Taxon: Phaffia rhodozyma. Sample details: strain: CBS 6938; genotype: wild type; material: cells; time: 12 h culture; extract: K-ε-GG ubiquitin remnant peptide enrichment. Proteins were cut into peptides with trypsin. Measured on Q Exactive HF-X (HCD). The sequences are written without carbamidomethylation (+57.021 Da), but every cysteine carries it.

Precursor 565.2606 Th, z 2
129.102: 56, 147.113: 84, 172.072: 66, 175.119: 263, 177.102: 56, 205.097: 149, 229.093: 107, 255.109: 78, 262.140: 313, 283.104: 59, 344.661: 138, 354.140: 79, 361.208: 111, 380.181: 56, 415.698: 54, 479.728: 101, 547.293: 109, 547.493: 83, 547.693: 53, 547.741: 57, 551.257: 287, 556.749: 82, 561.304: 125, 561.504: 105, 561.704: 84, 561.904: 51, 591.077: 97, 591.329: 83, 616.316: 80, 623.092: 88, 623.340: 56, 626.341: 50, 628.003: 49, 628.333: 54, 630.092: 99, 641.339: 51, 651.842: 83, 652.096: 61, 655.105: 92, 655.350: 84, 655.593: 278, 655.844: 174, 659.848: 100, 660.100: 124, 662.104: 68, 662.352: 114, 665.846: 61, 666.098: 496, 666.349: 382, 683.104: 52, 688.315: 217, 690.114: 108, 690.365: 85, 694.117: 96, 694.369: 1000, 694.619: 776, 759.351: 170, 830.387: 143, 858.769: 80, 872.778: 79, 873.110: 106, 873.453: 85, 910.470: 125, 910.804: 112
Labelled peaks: 175.119 y1 | 551.257 y5 | 688.315 y6 | 344.661 y6^2 | 759.351 y7 | 380.181 y7^2 | 830.387 y8 | 415.698 y8^2 | 479.728 y10^2 | 172.072 b2 | 229.093 b3 | 283.104 b4-NH3 | 354.140 b5-NH3 | 556.749 p-NH3^2
Putative peptide: GNGAAAHGGFDR
Assignment confidence: 99%
PTMs: none; Calculated monoisotopic mass: 1128.5061 Da; Error: +0.5 ppm; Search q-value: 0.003; Protein: STM1-like N-terminal domain-containing protein (A0A0F7SWX1); Neutral mass: 1128.507 Da; Peptide ends: one end was not made by the enzyme